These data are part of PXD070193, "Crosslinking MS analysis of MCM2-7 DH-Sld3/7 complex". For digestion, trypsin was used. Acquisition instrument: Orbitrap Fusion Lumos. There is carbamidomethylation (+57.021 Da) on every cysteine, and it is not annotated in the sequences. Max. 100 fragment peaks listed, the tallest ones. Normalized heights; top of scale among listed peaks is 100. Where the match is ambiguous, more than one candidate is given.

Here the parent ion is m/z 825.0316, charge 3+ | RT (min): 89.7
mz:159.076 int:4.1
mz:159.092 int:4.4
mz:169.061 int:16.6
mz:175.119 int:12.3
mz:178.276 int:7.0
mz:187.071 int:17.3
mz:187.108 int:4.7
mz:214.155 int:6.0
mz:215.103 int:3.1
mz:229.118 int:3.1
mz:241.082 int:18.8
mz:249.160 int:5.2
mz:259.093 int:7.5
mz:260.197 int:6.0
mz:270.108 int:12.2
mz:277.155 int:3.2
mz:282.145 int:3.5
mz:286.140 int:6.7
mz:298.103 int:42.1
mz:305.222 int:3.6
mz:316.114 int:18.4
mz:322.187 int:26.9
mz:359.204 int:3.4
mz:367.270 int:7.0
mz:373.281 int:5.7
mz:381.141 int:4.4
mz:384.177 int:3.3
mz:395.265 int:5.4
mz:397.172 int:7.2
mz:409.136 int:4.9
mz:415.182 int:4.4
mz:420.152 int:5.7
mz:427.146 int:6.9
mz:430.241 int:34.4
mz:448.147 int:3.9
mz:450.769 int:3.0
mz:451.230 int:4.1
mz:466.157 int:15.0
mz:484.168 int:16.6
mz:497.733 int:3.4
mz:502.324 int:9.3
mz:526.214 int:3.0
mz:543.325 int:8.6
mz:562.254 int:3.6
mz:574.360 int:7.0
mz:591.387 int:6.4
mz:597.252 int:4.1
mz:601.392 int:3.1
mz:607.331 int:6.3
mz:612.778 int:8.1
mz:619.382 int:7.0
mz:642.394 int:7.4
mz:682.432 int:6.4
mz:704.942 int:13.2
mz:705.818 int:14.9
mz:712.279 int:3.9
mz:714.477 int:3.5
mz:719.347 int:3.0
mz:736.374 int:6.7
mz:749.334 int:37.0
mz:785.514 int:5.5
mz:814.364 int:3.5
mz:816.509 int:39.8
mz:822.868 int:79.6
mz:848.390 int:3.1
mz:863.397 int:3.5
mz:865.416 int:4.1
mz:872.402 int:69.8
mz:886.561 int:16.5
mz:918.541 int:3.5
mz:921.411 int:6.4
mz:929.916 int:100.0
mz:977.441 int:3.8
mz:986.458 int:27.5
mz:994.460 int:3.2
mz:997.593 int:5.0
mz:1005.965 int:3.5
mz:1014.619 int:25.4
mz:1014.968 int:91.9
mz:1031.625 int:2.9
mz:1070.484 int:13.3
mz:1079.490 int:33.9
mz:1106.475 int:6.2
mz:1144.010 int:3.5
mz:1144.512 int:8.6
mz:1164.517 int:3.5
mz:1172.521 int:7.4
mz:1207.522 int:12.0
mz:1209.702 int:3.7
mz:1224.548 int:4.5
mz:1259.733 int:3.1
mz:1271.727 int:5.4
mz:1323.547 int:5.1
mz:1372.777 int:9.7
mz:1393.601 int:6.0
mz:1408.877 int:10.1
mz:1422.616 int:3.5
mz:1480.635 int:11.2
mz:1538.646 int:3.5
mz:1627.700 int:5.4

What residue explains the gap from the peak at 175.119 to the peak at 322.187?
A difference of 147.068 is observed; it matches phenylalanine (F), residue mass 147.068.

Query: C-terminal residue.
Arginine (R).

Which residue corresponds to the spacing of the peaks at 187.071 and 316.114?
Observed 129.043, residue mass 129.043, matched to glutamate (E).

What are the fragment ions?
175.119 y1 +R
322.187 y2 +F
451.230 y3 +E
607.331 y4 +R
736.374 y5 +E
865.416 y6 +E
994.460 y7 +E
497.733 y7^2
562.254 y8^2 +E
1224.548 y9 +T
612.778 y9^2
705.818 y10^2 +W
749.334 y11^2 +S
822.868 y12^2 +F
872.402 y13^2 +V
929.916 y14^2 +D
986.458 y15^2 +L
1014.968 y16^2 +G
1079.490 y17^2 +E
1144.010 y18^2 +E
1172.521 y19^2 +G
187.071 b2 +EG
316.114 b3 +E
719.347 y5-NH3
848.390 y6-NH3
977.441 y7-NH3
1106.475 y8-NH3
1207.522 y9-NH3
1393.601 y10-NH3
1480.635 y11-NH3
1627.700 y12-NH3
863.397 y13-H2O^2
1005.965 y16-H2O^2
1070.484 y17-H2O^2
169.061 b2-H2O
298.103 b3-H2O
427.146 b4-H2O
484.168 b5-H2O
597.252 b6-H2O
712.279 b7-H2O
159.076 a2
187.108 int. DV-CO
215.103 int. DV
229.118 int. LD
241.082 int. EE-H2O
259.093 int. EE
286.140 int. GLD
415.182 int. EGLD
159.092 Imm-W
1144.512 y18^2 13C

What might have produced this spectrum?
- EGEEGLDVFSWTEEEEREFR | 99%

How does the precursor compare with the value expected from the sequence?
Error in ppm: +0.5 (calculated m/z 825.0312).

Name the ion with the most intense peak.
Assignment for m/z 929.916: y14^2, i.e. the last 14 residues (DVFSWTEEEEREFR), charge 2+.

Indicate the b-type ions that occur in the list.
b2 and b3.

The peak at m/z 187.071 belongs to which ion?
Identity of m/z 187.071: b2 - the first 2 residues (EG), charge 1+.